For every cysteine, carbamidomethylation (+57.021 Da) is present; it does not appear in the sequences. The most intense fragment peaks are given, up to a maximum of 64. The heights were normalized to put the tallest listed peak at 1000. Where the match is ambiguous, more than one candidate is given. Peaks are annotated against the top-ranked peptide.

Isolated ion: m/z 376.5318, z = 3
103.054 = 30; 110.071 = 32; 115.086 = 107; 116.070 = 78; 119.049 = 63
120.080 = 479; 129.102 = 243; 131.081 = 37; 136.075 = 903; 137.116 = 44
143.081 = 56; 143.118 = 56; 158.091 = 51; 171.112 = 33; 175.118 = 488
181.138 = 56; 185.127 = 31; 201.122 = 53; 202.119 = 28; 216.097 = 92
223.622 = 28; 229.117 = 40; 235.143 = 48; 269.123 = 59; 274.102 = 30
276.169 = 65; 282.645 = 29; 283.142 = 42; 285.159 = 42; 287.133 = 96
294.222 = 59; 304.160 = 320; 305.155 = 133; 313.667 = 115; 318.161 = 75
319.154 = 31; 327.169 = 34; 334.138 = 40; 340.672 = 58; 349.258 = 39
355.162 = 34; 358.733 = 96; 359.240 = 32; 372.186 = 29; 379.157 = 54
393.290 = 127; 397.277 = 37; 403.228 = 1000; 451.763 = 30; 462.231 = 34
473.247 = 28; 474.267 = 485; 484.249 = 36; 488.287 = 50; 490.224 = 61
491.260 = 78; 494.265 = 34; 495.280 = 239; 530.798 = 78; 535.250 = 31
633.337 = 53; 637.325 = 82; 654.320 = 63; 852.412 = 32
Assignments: 120.080 [F immonium]; 136.075 [Y immonium]; 143.118 [int AV-CO]; 158.091 [y(1)-NH3]; 171.112 [int AV]; 175.118 [y(1)]; 201.122 [int VE-CO]; 202.119 [y(3)²⁺]; 216.097 [int TN]; 229.117 [int VE]; 276.169 [b(2)]; 287.133 [y(2)-NH3]; 304.160 [y(2)]; 319.154 [b(5)-NH3²⁺]; 379.157 [int TNY]; 403.228 [y(3)]; 473.247 [b(4)-H2O]; 474.267 [y(4)]; 491.260 [b(4)]; 637.325 [y(5)]; 654.320 [b(5)]; 852.412 [y(7)]
Peptide: FKTNYAVER
Certainty: 0.99
Chemical formula: C51H78N14O15 | Matched intensity: 64% | Source protein: Transducin beta-like protein 3 (TBL3, Q12788) | Location: 11-19 | Neutral mass: 1126.574 Da | Order not fixed by the main ion series: F1-K2, T3-N4

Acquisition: Source species: Homo sapiens. Sample details: extract: whole proteome; method: triplex SILAC (light/medium/heavy), basic reversed-phase fractionation, Q Exactive; silac mix: light lenalidomide 1 uM, medium lenalidomide 10 uM, heavy DMSO; fraction: 20. Digestion enzyme: trypsin. The method of fragmentation was HCD.